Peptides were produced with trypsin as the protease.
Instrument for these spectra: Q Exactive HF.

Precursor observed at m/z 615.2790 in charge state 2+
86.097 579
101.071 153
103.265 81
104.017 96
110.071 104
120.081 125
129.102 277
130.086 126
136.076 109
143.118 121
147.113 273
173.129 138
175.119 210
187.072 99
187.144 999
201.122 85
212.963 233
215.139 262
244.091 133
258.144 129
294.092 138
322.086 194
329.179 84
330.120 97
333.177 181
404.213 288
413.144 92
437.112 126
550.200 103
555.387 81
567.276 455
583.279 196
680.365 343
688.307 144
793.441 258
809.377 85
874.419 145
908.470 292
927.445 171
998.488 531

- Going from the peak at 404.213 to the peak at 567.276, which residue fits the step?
  The separation is 163.063, consistent with tyrosine (Y) at residue mass 163.063.

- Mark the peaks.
  147.113 = y(1), 333.177 = y(3), 404.213 = y(4), 567.276 = y(5), 680.365 = y(6), 793.441 = y(7), 908.470 = y(8), 322.086 = b(2), 437.112 = b(3), 550.200 = b(4), 129.102 = y(1)-H2O, 130.086 = y(1)-NH3, 258.144 = y(2)-H2O, 294.092 = a(2), 583.279 = precursor-CH4SO 2+, 187.072 = int GE, 86.097 = immonium L/I, 136.076 = immonium Y

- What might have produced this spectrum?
  M[Oxidation]C[Propionamide]DIIYAGEK
Posterior probability: 0.99

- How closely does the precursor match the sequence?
  The error is -2.7 ppm, given a calculated m/z of 615.2807.

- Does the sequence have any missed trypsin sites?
  No missed cleavages.